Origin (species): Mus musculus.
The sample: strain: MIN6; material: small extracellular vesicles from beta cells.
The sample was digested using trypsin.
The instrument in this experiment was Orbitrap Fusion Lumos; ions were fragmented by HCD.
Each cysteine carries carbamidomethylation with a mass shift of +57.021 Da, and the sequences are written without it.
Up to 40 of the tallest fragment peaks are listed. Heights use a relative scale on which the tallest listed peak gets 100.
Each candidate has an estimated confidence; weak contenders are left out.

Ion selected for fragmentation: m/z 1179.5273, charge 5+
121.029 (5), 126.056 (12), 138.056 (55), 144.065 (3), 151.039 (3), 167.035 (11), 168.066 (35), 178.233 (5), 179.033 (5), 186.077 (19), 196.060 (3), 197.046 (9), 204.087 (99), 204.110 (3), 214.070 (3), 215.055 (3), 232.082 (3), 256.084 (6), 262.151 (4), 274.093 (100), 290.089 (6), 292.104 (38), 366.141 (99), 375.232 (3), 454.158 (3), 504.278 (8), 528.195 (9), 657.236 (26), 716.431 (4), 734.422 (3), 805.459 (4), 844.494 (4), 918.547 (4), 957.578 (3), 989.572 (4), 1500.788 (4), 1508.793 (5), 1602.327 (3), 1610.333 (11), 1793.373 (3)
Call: VVHAVEVALATFNAESN(+2876.99)GSYLQLVEISR
Confidence in the match: 90%
Modified residues: an N-glycan of composition HexNAc5Hex6NeuAc2NeuGc1 on N17
Molecular formula: C243H390N44O123
Monoisotopic mass: 5892.5615 Da
Protein's organism: Bos taurus
Neutral mass: 5892.600 Da
Interpreted peaks: 138.056 HexNAc fragment oxonium, 144.065 HexNAc fragment oxonium, 168.066 HexNAc-2H2O oxonium, 186.077 HexNAc-H2O oxonium, 204.087 HexNAc oxonium, 262.151 y(2), 274.093 NeuAc-H2O oxonium, 290.089 NeuGc-H2O oxonium, 292.104 NeuAc oxonium, 366.141 HexHexNAc oxonium, 375.232 y(3), 504.278 y(4), 528.195 Hex2HexNAc oxonium, 657.236 HexHexNAcNeuAc oxonium, 716.431 y(6), 734.422 b(7), 805.459 b(8), 844.494 y(7), 918.547 b(9), 957.578 y(8), 989.572 b(10), 1508.793 Y0 2+, 1610.333 Y1 2+